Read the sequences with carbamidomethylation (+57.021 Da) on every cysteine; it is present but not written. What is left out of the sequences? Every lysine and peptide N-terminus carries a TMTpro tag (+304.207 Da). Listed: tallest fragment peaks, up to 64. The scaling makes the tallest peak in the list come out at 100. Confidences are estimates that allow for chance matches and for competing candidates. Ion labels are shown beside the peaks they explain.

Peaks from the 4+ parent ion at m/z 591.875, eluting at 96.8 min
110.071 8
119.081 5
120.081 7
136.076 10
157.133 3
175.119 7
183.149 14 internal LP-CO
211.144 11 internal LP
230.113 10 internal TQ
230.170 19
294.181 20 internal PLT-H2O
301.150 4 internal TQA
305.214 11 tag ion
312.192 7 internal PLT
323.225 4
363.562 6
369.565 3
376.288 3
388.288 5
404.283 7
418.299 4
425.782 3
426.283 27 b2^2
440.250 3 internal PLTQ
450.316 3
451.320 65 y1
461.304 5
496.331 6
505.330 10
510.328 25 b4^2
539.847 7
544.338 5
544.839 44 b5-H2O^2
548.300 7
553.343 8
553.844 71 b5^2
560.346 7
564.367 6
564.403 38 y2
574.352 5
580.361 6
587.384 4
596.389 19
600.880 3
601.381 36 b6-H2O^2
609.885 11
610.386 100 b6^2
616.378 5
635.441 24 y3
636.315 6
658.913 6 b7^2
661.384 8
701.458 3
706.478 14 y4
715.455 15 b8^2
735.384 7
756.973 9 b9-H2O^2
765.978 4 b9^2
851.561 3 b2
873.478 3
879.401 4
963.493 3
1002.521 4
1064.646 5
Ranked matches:
1. KNPASLPLTQAALK	confident, 99%
Modifications: only the fixed ones; Calculated monoisotopic mass: 2363.4722 Da; Matched intensity: 68%; Bonds covered: 11 of 13; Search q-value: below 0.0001; Protein match: Treacle protein (TCOF1, Q13428)
Looks chimeric with: ENLLEEQGSIALR/3 at m/z 592.67, with 175.12 y1, 548.30 b2, 616.38 y6, 661.38 b3, 873.48 y8, 1002.52 y9

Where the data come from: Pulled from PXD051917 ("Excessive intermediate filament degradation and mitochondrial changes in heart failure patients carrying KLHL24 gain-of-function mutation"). The sample was taken from Homo sapiens. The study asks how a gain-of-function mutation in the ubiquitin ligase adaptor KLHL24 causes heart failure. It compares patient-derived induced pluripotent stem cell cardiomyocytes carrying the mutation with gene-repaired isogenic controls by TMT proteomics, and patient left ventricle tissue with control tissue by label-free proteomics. Enzyme: trypsin. Data were collected with HCD fragmentation on Orbitrap Exploris 480.